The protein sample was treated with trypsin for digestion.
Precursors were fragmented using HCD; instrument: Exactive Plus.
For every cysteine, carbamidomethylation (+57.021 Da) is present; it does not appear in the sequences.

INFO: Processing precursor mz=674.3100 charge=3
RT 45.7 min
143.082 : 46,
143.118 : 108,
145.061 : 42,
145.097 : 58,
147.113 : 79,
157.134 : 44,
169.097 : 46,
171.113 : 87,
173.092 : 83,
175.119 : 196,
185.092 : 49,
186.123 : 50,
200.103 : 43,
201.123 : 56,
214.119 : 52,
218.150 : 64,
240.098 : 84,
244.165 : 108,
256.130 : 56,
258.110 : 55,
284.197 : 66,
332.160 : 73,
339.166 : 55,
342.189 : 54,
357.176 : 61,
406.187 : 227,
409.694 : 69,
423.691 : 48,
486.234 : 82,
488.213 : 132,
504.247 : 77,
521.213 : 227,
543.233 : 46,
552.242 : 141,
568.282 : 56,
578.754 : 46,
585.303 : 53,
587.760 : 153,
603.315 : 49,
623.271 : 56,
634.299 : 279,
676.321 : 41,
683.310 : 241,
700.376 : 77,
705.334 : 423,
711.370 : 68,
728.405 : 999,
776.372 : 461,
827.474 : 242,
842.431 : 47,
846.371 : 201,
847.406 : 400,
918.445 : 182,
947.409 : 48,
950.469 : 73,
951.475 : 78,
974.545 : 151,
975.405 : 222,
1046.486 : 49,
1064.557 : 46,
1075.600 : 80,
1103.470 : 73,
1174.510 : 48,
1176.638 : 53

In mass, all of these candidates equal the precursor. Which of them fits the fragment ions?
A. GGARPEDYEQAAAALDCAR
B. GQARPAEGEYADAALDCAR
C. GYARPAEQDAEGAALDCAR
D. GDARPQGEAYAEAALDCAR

Best fit: A
Matches among the b and y ions: 20 for A, 7 for B, 7 for C and 7 for D.

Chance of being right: 0.99
Explained peaks:
  175.119 y1 +R
  406.187 y3 +CA
  521.213 y4 +D
  634.299 y5 +L
  705.334 y6 +A
  776.372 y7 +A
  847.406 y8 +A
  918.445 y9 +A
  342.189 b4
  568.282 b6 +PE
  683.310 b7 +D
  846.371 b8 +Y
  423.691 b8++
  975.405 b9 +E
  488.213 b9++
  1103.470 b10 +Q
  552.242 b10++
  1174.510 b11 +A
  587.760 b11++
  623.271 b12++ +A
  543.233 b10-H2O++
  578.754 b11-H2O++
  143.082 internal AA
  200.103 internal QA
  214.119 internal AAA
  240.098 internal EQ-H2O
  258.110 internal EQ